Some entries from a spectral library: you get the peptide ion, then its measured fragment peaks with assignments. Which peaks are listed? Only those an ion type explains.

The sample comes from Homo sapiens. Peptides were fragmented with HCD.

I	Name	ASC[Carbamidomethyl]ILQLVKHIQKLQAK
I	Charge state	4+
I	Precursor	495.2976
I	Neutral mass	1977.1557
# Peak m/z | rel. int. | assignment
110.071 | 1.000 | Imm-H
129.102 | 0.963 | y1-18
130.086 | 0.175 | y1-17
131.081 | 0.392 | a2
133.042 | 0.333 | Imm-C(cam)
141.065 | 0.159 | b2-18
147.112 | 0.249 | y1
159.075 | 0.250 | b2
201.122 | 0.174 | y2-17
218.148 | 0.114 | y2
301.094 | 0.125 | b3-18
483.293 | 0.181 | y8(2+)
596.878 | 0.112 | y10(2+)
653.423 | 0.248 | y11(2+)
708.940 | 0.183 | y12-17(2+)
715.439 | 0.112 | y6
717.456 | 0.173 | y12(2+)
773.985 | 0.319 | y13(2+)
828.524 | 0.109 | y7
830.526 | 0.116 | y14(2+)
965.582 | 0.159 | y8
1093.672 | 0.117 | y9
Estimated confidence: firm